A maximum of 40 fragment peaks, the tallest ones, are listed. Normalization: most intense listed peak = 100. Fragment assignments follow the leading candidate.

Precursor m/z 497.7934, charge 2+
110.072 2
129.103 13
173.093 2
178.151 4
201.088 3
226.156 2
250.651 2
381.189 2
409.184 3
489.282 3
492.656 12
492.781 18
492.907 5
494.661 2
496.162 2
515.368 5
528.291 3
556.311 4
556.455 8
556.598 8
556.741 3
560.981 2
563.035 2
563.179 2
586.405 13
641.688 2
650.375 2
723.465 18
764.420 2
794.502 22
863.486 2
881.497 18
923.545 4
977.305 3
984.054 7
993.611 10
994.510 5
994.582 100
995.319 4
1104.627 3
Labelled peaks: y4 (515.368), y5 +A (586.405), y6 +H (723.465), y7 +A (794.502), y8 +E (923.545), b2 +AE (201.088), b4 +AH (409.184), b8 (863.486), a2 (173.093), a4 (381.189), prec-NH3^2+ (489.282), prec (994.582), imm(H) (110.072)
Proposed peptide: AEAHAKVRL
Estimated confidence: very high, 99%
Calculated monoisotopic mass: 993.5720 Da | Error: +0.3 ppm | Cleavages seen: 6 of 8 | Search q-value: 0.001 | Organism: Homo sapiens | Measured neutral mass: 993.572 Da | Order not fixed by the main ion series: K6-R8

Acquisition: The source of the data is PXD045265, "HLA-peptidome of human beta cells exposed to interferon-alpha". The sample is from Homo sapiens. Experimental condition: strain: ECN90 beta-cell line; material: pancreatic beta cells; treatment: interferon-alpha; fraction: even HPLC fractions pool. Undigested sample; no protease applied. Acquired on Q Exactive HF.